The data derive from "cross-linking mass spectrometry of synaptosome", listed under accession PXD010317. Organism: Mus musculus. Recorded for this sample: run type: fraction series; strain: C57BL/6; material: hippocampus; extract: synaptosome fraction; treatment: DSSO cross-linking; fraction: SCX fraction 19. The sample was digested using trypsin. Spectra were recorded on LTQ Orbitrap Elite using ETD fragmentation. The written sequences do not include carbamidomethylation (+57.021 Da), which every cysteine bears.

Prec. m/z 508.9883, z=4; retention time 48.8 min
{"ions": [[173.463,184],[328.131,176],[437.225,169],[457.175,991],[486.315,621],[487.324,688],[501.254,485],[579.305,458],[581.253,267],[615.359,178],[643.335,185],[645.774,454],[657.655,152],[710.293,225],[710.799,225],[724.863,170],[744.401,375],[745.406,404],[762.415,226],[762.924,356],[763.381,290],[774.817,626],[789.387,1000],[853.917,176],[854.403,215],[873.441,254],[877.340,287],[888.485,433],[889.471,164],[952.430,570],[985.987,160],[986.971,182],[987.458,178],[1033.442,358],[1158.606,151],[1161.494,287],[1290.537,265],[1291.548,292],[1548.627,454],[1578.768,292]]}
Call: M[+15.9949]YEEYQRQEEENIKK, 99%
Molecular formula: C86H133N23O32S
Precursor mass error: +1.6 ppm
Bonds covered: 11 of 14
Source protein: Neurobeachin (Nbea, Q9EPN1)
Residues: 951-965
Taxon: Mus musculus
Precursor neutral mass: 2031.924 Da
Order taken from the database: M1-Y2, N12-K14
Annotation: 486.32 is z4+, 615.36 is z5+, 744.40 is z6+, 873.44 is z7+, 437.23 is z7++, 501.25 is z8++, 579.31 is z9++, 643.34 is z10++, 724.86 is z11++, 789.39 is z12++, 328.13 is c2+, 457.18 is c3+, 877.34 is c6+, 1033.44 is c7+, 1161.49 is c8+, 581.25 is c8++, 1290.54 is c9+, 645.77 is c9++, 710.29 is c10++, 1548.63 is c11+, 774.82 is c11++, 952.43 is c14++, 487.32 is z4+H+, 745.41 is z6+H+, 1158.61 is z9+H+, 1578.77 is z12+H+, 710.80 is c10++ isotope, 1291.55 is c9+ isotope